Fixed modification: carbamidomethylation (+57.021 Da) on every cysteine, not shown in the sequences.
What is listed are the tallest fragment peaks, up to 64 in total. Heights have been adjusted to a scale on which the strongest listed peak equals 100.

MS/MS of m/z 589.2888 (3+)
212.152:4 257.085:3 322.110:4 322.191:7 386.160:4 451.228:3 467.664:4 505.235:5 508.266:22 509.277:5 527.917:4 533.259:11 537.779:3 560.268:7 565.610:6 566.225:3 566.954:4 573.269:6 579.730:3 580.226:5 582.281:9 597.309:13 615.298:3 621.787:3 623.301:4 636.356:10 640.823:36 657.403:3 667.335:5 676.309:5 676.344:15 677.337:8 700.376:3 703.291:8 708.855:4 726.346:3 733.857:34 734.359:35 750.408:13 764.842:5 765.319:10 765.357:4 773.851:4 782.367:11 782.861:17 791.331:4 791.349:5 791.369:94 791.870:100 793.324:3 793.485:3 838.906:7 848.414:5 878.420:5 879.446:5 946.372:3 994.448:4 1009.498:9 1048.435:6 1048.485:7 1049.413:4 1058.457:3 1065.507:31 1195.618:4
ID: AIDDASKGEENKWFR (prob. 0.99)
PTMs: none; Calculated mass: 1764.8431 Da; Backbone bonds with an ion: 12 of 14
Explained peaks: 791.870 (y13^2 iso1), 791.369 (y13^2), 640.823 (y10^2), 734.359 (y12^2 iso1), 733.857 (y12^2), 1065.507 (y8), 508.266 (y3), 782.861 (y13-17^2), 676.344 (y11^2), 597.309 (y9^2), 750.408 (y5), 782.367 (y13-18^2), 533.259 (y8^2), 636.356 (y4), 322.191 (y2), 838.906 (y14-18^2), 1048.485 (y8-17), 565.610 (y14^3), 879.446 (y6), 667.335 (y11-18^2), 527.917 (y13^3)

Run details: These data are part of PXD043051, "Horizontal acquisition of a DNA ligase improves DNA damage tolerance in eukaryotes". The sample was taken from Adineta vaga. Experimental condition: material: whole animal soluble protein extract. Proteins were subjected to digestion with trypsin. Acquired on timsTOF Pro.